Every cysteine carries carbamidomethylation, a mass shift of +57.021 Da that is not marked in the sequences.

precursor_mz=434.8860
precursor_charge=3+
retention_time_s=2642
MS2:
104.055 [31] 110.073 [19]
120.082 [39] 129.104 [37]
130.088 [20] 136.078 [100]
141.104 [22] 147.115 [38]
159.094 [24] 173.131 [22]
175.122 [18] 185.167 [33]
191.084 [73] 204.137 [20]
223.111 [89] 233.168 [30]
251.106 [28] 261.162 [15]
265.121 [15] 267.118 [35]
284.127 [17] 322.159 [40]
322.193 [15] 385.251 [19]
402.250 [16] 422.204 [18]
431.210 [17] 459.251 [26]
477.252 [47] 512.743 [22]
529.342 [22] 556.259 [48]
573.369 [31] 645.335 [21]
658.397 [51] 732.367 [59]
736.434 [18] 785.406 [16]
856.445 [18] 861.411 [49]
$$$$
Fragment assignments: 147.115 y1; 204.137 y2; 785.406 y7; 856.445 y8; 477.252 y9²⁺; 129.104 y1-H2O; 130.088 y1-NH3; 322.159 a2; 284.127 int. PAD; 104.055 imm M; 110.073 imm H; 136.078 imm Y; 159.094 imm W
Putative IDs:
1. YWPADVHMVGK, confident, 99%
Formula: C61H87N15O15S; Share of listed intensity explained: 33%; Backbone bonds with an ion: 5 of 10; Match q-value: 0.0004

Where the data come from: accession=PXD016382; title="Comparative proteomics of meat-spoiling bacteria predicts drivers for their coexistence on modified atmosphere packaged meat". Digestion of the proteins employed trypsin. Fragmentation was carried out by HCD, with Q Exactive HF-X as the instrument.